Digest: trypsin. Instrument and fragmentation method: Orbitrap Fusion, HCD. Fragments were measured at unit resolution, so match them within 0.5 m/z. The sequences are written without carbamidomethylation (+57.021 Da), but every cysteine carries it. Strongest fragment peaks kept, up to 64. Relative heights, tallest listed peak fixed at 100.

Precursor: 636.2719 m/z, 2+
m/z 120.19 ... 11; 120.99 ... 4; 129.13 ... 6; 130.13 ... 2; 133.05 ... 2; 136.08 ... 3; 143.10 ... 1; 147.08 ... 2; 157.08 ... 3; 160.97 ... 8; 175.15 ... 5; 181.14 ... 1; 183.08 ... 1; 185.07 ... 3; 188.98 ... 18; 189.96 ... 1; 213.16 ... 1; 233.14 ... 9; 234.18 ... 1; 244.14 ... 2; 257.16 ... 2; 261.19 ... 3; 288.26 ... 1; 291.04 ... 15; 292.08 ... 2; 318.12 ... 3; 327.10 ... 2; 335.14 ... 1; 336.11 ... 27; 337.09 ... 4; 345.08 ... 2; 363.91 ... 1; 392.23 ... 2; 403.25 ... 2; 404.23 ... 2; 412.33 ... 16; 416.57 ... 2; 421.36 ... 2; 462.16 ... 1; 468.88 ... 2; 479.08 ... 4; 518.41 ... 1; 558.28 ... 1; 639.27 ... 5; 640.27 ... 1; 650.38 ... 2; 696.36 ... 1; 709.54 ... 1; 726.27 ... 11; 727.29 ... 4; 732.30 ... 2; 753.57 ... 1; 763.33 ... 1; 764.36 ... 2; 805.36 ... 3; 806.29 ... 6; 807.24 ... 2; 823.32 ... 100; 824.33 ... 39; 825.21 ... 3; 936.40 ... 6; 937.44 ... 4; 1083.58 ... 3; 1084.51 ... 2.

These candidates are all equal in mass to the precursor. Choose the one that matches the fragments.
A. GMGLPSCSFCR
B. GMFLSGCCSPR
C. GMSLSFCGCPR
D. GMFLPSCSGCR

D (GMFLPSCSGCR). The b and y ion matches total 5 for A, 9 for B, 3 for C and 14 for D.

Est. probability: 0.99
Fragment assignments: 120.19: immonium F; 157.08: y1-H2O; 160.97: a2; 175.15: y1; 188.98: b2; 336.11: b3; 392.23: y3; 403.25: y7-H2O^2; 412.33: y7^2; 479.08: y4; 639.27: y5; 640.27: y5 iso1; 726.27: y6; 727.29: y6 iso1; 805.36: y7-H2O; 806.29: y7-NH3; 807.24: y7-NH3 iso1; 823.32: y7; 824.33: y7 iso1; 936.40: y8; 937.44: b9; 1083.58: y9; 1084.51: y9 iso1